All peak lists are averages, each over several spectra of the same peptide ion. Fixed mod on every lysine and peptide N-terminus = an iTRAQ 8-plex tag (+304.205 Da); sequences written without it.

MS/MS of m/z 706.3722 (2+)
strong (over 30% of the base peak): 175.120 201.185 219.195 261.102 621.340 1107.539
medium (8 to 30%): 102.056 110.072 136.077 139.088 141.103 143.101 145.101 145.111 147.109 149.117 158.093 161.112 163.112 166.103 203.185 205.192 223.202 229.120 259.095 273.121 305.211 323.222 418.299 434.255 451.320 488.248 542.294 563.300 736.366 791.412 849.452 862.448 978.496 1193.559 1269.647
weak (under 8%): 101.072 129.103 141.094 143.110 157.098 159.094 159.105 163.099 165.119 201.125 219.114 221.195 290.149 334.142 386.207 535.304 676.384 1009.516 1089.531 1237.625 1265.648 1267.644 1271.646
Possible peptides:
  EEIDAFLDR (0.99)
Formula: C55[13C]7H98N15[15N]O21; Bonds covered: 8 of 8; Source protein: Ribokinase (rbsK, P0A9J6); Location: 299-307; Species: Escherichia coli; Stretches of unproven order: none
Assignments:
Imm-E: 102.056
y1-NH3: 158.093
y1: 175.120
y2-NH3: 273.121
y2: 290.149
cleaved tag: 305.211
int DAF: 334.142
y3-NH3: 386.207
b1: 434.255
a2: 535.304
b2: 563.300
y5: 621.340
b3: 676.384
y6: 736.366
b4: 791.412
y7: 849.452
b5: 862.448
y8: 978.496
b6: 1009.516
b8: 1237.625

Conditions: The sample material stems from Escherichia coli. Fragmentation type: HCD.